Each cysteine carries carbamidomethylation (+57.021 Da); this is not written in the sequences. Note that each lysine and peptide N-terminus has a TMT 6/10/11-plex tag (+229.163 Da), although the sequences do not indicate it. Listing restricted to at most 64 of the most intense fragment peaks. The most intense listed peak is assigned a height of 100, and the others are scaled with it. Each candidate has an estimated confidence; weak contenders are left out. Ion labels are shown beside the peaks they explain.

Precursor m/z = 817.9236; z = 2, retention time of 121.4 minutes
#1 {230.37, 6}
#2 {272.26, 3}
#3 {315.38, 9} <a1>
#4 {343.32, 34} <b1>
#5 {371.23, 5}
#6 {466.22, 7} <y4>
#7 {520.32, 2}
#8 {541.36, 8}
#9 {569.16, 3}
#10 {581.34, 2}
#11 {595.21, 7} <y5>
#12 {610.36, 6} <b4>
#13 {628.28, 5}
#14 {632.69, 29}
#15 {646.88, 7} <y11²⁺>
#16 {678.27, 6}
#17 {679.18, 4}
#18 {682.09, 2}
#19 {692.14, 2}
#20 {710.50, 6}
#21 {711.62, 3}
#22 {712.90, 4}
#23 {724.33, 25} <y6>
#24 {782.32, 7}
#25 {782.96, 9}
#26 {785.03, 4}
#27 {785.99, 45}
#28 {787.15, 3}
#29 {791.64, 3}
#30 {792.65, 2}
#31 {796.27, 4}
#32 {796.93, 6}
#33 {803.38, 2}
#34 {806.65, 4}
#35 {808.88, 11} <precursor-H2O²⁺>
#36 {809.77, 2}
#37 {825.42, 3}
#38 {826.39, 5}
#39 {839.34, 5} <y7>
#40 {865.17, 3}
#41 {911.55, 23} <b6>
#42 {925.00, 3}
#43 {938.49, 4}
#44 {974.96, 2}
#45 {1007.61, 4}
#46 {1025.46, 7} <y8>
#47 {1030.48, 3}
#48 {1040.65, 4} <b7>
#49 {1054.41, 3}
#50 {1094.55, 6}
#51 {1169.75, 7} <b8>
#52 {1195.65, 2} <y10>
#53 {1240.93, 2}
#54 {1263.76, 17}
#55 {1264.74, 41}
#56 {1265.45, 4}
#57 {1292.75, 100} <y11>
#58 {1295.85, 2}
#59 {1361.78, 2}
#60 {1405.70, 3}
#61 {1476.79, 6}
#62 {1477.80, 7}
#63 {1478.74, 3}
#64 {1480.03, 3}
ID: LPGLWDEEAYGR (confidence 0.99)
Modifications: only the fixed ones
Calculated mass: 1633.8303 Da
Explained intensity: 45%
Protein: Uncharacterized protein (PAPYR_4590, A0ABQ8UPS3)

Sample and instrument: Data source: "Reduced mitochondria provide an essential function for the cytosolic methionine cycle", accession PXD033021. The sample was sourced from Paratrimastix pyriformis. Recorded for this sample: material: cells; tmt channels: differential centrifugation subcellular fractions (LOPIT). The peptides result from digestion with trypsin. Spectra were acquired by CID fragmentation; the instrument was Orbitrap Fusion. Fragment masses are of low resolution, good to about 0.5 m/z.